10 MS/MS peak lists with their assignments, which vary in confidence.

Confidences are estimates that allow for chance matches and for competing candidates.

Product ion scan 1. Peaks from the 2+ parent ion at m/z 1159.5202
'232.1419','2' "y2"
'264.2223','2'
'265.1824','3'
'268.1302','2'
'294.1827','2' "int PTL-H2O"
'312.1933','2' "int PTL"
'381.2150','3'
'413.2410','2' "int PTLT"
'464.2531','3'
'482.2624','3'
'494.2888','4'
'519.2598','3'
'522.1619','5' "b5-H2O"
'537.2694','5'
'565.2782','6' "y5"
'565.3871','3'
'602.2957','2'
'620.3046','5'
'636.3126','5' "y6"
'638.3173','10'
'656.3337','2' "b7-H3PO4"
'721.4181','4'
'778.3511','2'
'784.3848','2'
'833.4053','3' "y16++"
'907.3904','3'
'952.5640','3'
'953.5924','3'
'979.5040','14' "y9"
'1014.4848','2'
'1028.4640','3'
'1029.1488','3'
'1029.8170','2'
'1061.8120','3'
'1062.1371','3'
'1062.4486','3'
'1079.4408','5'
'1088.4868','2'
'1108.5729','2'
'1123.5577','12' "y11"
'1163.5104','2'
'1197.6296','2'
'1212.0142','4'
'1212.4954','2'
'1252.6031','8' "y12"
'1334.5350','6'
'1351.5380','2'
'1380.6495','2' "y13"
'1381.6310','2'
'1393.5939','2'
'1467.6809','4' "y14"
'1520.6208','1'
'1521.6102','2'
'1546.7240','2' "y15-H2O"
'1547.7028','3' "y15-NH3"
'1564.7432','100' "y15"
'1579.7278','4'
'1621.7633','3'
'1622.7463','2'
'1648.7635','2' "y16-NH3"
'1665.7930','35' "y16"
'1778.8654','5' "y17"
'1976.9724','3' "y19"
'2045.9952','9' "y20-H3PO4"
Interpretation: SSS(+79.97)PTLTPSQEGSPVFAGFEGR
Estimated confidence: 65%
Other contenders: S(+79.97)SSPTLTPSQEGSPVFAGFEGR 20%; SS(+79.97)SPTLTPSQEGSPVFAGFEGR 10%
Organism: Homo sapiens

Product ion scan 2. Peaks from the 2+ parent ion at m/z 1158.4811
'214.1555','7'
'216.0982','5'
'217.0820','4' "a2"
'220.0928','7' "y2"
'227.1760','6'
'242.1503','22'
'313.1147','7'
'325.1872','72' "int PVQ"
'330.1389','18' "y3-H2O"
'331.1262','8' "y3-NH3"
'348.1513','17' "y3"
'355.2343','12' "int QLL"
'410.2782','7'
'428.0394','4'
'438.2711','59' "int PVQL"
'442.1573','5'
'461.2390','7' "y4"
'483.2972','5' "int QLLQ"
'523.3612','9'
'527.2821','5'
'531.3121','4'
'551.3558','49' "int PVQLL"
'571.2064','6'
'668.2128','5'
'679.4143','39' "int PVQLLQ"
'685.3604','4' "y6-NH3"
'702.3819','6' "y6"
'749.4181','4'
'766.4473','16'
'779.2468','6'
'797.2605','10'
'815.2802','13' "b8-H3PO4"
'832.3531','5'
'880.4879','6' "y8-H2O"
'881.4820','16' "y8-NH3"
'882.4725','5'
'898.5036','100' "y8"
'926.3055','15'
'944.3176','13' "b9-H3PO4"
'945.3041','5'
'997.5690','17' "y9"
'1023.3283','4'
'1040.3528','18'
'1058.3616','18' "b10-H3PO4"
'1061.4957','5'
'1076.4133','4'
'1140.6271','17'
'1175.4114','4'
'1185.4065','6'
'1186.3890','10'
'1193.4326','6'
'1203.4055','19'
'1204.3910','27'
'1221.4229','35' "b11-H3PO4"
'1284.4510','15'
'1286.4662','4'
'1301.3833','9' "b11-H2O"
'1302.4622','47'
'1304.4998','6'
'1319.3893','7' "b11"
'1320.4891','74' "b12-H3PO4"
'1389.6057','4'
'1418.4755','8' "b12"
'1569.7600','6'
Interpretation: EDEDGAS(+79.97)EENYVPVQLLQSN
Estimated confidence: 90%
Backbone bonds with an ion: 6 of 19
Organism: Homo sapiens

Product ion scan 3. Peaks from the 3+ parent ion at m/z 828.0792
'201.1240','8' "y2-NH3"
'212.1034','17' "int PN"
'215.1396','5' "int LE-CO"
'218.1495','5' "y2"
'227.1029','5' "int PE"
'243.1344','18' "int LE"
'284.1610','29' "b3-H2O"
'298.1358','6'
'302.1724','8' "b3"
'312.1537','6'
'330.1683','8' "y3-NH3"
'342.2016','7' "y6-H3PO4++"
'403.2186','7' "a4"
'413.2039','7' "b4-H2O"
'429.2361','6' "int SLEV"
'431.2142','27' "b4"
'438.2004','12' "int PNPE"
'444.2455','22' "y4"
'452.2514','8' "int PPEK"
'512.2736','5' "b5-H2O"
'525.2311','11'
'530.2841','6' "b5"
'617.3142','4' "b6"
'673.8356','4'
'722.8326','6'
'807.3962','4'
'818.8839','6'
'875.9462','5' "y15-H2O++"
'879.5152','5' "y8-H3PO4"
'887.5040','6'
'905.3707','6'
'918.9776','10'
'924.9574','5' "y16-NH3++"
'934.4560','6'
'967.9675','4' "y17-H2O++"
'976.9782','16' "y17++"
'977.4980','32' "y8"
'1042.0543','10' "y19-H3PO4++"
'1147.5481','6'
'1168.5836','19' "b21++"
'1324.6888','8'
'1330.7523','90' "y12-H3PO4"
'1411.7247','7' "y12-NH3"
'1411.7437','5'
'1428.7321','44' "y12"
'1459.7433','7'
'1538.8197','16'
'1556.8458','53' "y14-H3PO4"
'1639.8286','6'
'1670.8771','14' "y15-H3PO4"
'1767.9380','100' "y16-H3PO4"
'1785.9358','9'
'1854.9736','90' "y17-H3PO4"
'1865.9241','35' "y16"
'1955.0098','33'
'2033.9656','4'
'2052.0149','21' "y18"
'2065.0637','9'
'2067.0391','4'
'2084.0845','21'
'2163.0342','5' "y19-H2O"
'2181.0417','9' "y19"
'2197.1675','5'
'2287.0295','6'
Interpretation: TSLEVSPNPEPPEKPVRT(+79.97)PEAK
Estimated confidence: 99%
Backbone bonds with an ion: 9 of 21
Organism: Homo sapiens

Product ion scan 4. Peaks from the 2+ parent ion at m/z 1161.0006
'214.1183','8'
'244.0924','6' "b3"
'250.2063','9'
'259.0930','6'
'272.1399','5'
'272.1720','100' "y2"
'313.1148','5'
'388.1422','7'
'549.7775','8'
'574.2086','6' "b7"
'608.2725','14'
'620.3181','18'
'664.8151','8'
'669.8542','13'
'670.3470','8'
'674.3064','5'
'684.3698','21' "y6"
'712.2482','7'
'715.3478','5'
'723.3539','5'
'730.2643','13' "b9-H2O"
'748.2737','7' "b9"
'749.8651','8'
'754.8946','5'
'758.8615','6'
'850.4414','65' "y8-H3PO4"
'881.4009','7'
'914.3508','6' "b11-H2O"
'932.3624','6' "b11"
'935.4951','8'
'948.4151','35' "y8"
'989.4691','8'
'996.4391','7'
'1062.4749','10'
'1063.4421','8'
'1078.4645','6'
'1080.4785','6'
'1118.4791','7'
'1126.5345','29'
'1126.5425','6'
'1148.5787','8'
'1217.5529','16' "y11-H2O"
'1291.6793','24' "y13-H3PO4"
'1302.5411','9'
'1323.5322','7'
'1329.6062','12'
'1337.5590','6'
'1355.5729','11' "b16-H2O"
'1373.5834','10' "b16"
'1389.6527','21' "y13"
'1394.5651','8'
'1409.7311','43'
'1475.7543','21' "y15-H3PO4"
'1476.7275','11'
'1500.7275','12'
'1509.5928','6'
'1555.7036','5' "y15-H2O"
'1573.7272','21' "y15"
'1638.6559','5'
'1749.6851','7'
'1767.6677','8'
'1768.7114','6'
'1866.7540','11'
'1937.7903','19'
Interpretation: ADGGTGDSSPSPGSSLPS(+79.97)PLSDPR
Estimated confidence: 90%
Backbone bonds with an ion: 7 of 23
Organism: Homo sapiens

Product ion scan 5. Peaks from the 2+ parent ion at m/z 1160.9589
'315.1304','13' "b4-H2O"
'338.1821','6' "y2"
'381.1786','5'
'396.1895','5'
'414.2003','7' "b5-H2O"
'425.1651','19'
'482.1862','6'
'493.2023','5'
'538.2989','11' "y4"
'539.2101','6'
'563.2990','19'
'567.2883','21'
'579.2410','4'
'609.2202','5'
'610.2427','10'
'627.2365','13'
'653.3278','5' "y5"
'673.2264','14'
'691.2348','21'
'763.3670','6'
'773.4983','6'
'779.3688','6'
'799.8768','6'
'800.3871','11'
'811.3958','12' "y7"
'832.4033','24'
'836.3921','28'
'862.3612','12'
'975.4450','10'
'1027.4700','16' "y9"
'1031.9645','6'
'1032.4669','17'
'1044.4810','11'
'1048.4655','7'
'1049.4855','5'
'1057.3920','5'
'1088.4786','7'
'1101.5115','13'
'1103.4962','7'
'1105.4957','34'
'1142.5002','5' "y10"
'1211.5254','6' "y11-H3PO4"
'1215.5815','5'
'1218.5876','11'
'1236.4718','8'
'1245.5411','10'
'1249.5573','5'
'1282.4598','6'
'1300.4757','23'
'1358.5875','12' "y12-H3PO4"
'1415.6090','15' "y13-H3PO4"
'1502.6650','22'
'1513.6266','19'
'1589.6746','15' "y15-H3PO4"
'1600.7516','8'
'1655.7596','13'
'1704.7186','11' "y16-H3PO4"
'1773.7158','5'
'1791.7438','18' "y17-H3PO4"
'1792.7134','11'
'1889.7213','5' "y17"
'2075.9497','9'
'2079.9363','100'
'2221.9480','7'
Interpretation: SSASVSDSSGFS(+79.97)DSESADSLYR
Estimated confidence: 98%
Backbone bonds with an ion: 7 of 21
Organism: Homo sapiens

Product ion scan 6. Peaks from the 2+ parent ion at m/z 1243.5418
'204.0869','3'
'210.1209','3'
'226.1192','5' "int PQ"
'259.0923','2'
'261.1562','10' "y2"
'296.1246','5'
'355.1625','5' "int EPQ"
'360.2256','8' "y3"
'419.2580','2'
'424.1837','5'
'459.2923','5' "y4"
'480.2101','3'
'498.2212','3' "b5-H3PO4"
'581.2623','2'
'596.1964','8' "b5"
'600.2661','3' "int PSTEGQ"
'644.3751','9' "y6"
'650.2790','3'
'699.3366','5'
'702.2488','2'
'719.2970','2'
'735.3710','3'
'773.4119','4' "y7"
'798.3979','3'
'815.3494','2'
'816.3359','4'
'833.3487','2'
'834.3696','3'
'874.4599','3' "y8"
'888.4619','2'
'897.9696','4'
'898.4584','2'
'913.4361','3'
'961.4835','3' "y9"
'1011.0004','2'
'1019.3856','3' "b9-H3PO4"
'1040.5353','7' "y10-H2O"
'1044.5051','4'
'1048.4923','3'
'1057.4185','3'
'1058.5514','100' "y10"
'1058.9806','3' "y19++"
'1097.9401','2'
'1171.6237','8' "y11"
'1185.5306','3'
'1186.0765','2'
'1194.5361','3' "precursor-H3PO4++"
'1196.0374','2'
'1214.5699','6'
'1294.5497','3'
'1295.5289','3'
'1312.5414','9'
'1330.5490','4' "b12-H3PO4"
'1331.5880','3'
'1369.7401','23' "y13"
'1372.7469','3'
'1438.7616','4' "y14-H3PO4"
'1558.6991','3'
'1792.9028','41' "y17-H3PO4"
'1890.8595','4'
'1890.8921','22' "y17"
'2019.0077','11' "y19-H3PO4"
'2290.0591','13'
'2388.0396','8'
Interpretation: TTS(+79.97)PEPQES(+79.97)PTLPSTEGQVVNK
Estimated confidence: 55%
Other contenders: T(+79.97)TSPEPQES(+79.97)PTLPSTEGQVVNK 25%; TT(+79.97)SPEPQES(+79.97)PTLPSTEGQVVNK 15%
Organism: Homo sapiens

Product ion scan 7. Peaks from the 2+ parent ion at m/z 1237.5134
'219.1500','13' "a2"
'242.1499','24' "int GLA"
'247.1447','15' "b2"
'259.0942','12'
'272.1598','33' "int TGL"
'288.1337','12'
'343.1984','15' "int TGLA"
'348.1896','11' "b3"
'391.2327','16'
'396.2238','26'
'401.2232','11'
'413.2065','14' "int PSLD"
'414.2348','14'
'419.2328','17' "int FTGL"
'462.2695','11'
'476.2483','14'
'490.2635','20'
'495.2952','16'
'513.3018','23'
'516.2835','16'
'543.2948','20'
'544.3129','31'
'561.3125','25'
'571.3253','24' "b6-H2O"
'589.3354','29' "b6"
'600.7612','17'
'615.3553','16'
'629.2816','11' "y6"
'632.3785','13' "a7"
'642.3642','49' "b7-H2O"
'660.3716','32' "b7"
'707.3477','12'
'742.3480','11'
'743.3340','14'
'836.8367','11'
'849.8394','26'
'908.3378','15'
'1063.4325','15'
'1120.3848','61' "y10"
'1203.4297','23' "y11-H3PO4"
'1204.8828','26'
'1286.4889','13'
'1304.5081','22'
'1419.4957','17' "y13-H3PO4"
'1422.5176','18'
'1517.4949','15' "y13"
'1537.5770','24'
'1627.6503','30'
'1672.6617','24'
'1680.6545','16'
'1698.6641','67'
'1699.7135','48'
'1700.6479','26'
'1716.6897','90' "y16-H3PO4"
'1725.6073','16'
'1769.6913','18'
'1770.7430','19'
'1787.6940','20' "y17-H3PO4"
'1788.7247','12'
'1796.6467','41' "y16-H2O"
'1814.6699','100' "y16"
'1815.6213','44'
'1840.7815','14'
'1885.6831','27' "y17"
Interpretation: VFTGLAAPSLDTT(+79.97)GC(+57.02)C(+57.02)NHVDGMA
Estimated confidence: 75%
Other contenders: VFTGLAAPSLDT(+79.97)TGC(+57.02)C(+57.02)NHVDGMA 15%
Organism: Homo sapiens

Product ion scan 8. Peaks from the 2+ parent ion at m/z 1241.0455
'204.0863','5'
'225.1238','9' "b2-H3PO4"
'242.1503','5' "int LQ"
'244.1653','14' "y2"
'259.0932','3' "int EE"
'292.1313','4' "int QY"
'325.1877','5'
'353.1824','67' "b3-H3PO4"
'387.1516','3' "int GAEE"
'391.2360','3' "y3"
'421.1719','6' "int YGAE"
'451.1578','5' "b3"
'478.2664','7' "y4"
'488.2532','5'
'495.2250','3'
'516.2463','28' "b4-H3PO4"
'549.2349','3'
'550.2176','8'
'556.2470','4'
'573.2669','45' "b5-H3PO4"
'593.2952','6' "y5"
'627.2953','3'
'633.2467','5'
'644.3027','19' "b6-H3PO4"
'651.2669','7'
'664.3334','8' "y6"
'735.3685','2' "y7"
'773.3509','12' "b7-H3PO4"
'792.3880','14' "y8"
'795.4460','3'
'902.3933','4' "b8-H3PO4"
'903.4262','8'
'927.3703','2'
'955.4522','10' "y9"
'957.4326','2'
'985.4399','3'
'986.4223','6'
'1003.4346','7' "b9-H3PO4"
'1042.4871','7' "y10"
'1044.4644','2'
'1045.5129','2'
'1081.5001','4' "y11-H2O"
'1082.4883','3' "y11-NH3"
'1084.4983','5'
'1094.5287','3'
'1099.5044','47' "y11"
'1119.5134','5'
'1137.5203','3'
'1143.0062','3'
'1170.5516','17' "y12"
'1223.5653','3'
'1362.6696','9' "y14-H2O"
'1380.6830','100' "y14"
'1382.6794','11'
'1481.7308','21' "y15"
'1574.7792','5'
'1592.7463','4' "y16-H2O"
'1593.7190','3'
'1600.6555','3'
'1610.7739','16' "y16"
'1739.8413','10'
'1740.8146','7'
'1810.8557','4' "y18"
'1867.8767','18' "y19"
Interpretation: (+42.01)-S(+79.97)LQYGAEETPLAGSYGAADSFPK
Estimated confidence: 99%
Backbone bonds with an ion: 17 of 22
Organism: Homo sapiens

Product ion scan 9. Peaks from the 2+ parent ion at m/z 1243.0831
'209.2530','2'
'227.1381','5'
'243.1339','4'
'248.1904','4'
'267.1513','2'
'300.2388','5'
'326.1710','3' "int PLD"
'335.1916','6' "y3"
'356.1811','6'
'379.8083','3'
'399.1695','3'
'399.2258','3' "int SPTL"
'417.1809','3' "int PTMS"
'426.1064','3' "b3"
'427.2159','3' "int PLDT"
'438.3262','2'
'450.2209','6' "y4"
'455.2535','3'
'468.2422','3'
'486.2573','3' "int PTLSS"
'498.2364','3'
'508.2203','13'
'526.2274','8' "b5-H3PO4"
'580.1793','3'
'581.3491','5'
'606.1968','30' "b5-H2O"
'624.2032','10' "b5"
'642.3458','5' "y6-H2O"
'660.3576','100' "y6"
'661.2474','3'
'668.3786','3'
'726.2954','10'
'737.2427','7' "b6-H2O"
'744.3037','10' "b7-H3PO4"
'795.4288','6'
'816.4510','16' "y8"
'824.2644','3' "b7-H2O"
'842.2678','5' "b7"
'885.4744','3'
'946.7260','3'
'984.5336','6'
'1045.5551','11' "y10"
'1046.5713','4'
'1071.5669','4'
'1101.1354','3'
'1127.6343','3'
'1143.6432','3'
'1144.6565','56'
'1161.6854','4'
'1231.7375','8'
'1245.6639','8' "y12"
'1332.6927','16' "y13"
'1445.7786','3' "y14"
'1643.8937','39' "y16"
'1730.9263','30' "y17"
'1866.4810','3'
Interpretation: (-17.03)-QFS(+79.97)PTMSPTLSSITQGVPLDTSK
Estimated confidence: 99%
Backbone bonds with an ion: 12 of 22
Organism: Homo sapiens

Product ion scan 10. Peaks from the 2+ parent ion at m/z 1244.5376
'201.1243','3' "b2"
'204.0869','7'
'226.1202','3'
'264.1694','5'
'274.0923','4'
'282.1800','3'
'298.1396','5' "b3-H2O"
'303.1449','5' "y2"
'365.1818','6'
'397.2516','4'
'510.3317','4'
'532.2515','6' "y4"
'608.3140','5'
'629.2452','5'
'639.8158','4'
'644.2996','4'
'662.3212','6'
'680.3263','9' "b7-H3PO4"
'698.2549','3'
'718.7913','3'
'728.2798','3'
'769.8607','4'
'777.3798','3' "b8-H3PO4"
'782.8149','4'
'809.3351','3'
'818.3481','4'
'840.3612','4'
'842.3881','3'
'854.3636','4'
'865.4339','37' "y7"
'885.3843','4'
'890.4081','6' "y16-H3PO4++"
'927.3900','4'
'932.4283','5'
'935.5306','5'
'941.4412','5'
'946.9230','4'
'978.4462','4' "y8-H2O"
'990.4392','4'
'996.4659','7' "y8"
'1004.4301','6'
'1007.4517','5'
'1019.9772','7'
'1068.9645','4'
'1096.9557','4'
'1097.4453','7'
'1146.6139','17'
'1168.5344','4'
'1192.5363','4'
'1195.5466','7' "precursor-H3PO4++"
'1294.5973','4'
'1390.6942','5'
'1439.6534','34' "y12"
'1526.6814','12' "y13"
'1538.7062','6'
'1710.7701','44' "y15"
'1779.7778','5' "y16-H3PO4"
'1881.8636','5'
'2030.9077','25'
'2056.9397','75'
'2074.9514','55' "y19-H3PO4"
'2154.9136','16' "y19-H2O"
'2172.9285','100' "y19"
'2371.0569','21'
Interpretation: LSDPPTS(+79.97)PSSPSQMMPHVQTHF
Estimated confidence: 98%
Backbone bonds with an ion: 9 of 21
Organism: Homo sapiens

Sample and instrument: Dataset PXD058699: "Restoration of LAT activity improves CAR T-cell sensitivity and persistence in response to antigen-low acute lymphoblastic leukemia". Sample source (organism): Homo sapiens. Enzymatic digestion was performed using trypsin. The data come from Q Exactive HF-X. Charge deconvolution was applied to those fragments whose charge was readable.